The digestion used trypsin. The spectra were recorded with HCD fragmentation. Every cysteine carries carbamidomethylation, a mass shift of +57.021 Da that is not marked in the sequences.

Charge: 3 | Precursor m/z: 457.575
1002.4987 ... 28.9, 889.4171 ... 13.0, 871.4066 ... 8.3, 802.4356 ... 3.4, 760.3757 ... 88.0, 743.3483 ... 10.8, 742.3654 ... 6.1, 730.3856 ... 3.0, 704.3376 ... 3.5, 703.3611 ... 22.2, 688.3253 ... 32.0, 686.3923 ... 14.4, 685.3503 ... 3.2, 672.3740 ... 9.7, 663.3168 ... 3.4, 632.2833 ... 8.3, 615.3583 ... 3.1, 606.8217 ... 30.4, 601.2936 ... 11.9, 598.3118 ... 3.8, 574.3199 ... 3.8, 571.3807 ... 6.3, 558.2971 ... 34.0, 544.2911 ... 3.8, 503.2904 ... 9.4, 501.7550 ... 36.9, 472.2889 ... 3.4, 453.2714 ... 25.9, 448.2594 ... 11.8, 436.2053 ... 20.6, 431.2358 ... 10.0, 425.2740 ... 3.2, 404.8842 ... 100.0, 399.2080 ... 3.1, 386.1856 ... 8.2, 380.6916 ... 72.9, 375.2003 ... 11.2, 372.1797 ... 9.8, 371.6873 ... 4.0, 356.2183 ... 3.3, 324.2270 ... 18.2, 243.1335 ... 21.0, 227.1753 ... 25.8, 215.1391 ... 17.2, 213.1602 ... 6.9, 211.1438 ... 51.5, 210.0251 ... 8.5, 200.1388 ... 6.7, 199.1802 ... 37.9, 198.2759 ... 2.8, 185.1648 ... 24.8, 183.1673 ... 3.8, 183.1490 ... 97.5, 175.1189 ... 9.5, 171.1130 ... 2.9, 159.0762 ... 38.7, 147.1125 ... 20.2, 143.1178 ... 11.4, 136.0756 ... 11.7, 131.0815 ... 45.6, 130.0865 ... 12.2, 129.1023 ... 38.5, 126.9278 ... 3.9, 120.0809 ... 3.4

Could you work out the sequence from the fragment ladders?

The precursor, m/z 457.575 with charge state 3+, has neutral mass 1369.703 Da.

y ions: C-terminus first, starting mass water plus a proton (19.018):
y1 147.1125: +128.0947 = K
y3 375.2003: +228.0878 = a gap (could be M + P, or N + N, in either order)
y4 503.2904: +128.0901 = K
y5 663.3168: +160.0264 = C(+57.02)
y6 760.3757: +97.0589 = P
y7 889.4171: +129.0414 = E
y8 1002.4987: +113.0816 = L/I
Remainder from the last y ion to MH+: 368.21 = an unassigned stretch

What the steps support is {368.21}LEPCK{228.0878}K; they leave the rest open. Each L may be isoleucine.

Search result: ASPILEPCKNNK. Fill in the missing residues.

Gap 368.21 -> ASPI (368.206)
Gap 228.0878 -> NN (228.086)
Total: 1369.702 Da calculated, 1369.703 Da from the precursor.

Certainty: confident, 99%
Fragment annotation: 129.1023 is y1-H2O, 130.0865 is y1-NH3, 131.0815 is y2^2+, 147.1125 is y1, 159.0762 is b2, 183.1490 is internal PI-CO, 199.1802 is internal IL-CO, 211.1438 is internal PI, 215.1391 is internal LE-CO, 227.1753 is internal IL, 243.1335 is internal LE, 324.2270 is internal PIL, 356.2183 is internal ILE, 372.1797 is y6-NH3^2+, 375.2003 is y3, 380.6916 is y6^2+, 386.1856 is internal PCK, 404.8842 is y10^3+, 436.2053 is y7-H2O^2+, 453.2714 is internal PILE, 501.7550 is y8^2+, 503.2904 is y4, 558.2971 is y9^2+, 598.3118 is y10-NH3^2+, 606.8217 is y10^2+, 663.3168 is y5, 743.3483 is y6-NH3, 760.3757 is y6, 871.4066 is y7-H2O, 889.4171 is y7, 1002.4987 is y8